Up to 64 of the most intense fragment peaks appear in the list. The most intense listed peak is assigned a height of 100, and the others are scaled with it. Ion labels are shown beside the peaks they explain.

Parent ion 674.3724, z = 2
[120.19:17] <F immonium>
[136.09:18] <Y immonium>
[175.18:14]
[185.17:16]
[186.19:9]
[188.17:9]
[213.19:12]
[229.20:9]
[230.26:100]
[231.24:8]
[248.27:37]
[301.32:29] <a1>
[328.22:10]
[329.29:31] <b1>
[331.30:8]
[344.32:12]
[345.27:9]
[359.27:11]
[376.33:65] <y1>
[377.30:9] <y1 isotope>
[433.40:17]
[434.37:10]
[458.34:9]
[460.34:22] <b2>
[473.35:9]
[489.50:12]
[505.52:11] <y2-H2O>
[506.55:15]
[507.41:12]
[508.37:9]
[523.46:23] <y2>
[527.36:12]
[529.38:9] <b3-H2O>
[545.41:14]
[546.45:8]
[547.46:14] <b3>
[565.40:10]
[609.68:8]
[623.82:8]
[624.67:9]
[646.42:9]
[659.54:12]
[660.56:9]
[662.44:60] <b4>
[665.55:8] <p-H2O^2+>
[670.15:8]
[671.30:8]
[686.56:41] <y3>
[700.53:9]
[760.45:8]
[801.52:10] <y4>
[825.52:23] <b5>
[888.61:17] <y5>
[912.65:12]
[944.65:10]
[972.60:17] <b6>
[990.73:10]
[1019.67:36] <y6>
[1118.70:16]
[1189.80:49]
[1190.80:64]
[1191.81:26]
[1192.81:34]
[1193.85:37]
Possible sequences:
#1 (tmt)-VMSDYFK(tmt), very strong
PTMs: a TMT 6/10/11-plex tag on the N-terminus and a TMT 6/10/11-plex tag on K7
Molecular formula: C57[13C]8H100N10[15N]2O16S
Calculated mass: 1346.7310 Da
Matched intensity: 38%
From protein: Conserved oligomeric Golgi complex subunit 5 (COG5, Q9UP83)
Position in protein: 675-681
Measured neutral mass: 1346.730 Da

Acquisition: Source organism: Homo sapiens. Enzyme used for proteolysis: trypsin. Instrument used: Orbitrap Fusion. Fragmentation used: HCD. Fragment tolerance: 0.5 m/z.